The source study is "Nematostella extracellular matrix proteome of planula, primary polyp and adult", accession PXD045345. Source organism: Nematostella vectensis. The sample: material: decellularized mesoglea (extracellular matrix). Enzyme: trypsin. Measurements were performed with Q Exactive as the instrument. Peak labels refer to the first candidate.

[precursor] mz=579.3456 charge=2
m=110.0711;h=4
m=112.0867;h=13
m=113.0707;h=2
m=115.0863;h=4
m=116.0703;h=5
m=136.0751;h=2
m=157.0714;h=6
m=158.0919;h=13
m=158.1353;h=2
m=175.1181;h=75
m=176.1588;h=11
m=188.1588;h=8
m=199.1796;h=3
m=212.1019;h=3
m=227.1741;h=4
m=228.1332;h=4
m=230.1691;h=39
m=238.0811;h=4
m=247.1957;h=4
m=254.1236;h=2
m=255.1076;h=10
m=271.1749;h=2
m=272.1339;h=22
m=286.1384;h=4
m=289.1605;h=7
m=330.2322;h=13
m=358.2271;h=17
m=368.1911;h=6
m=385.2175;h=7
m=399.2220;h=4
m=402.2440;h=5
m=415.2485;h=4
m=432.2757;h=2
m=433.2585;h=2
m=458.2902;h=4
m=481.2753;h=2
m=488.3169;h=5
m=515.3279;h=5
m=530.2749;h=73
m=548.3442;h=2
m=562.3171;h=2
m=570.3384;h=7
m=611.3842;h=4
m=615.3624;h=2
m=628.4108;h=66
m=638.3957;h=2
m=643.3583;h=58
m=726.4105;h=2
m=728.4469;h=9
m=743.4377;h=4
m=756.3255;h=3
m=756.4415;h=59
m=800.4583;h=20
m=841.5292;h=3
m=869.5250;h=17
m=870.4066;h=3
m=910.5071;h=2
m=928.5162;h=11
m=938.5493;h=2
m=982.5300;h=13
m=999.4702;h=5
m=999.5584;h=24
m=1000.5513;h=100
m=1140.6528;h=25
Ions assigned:
175.1181 y1
289.1605 y2
402.2440 y3
515.3279 y4
628.4108 y5
743.4377 y6
800.4583 y7
358.2271 b1
415.2485 b2
530.2749 b3
643.3583 b4
756.4415 b5
869.5250 b6
158.0919 y1-NH3
272.1339 y2-NH3
385.2175 y3-NH3
611.3842 y5-NH3
726.4105 y6-NH3
330.2322 a1
615.3624 a4
728.4469 a5
841.5292 a6
570.3384 precursor-H2O++
199.1796 internal-LL-CO
227.1741 internal-LL
228.1332 internal-LN
286.1384 internal-GDL
399.2220 internal-GDLL
112.0867 imm. R-NH3
230.1691 tag ion
Peptide candidates:
  [+229.1629]-QGDLLLNR (0.99)
PTMs: a TMT 6/10/11-plex tag on the N-terminus
Error: -0.1 ppm
Bond coverage: 7 of 7
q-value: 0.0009
Protein's organism: Nematostella vectensis